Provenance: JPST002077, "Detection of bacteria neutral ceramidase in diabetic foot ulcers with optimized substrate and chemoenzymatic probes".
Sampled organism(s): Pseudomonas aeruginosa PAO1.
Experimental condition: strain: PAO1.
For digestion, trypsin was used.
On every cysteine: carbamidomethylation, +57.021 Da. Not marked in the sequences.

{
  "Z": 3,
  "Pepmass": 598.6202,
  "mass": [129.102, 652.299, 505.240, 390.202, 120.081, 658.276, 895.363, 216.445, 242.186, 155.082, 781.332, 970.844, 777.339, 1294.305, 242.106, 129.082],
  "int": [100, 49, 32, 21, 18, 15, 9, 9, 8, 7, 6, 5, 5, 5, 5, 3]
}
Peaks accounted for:
505.24  y4
652.30  y5 +F
242.19  b2 +LK
120.08  Imm-F
Plausible peptides:
* LKPGSGPFDNEFDNTR (0.60)
Precursor neutral mass: 1792.839 Da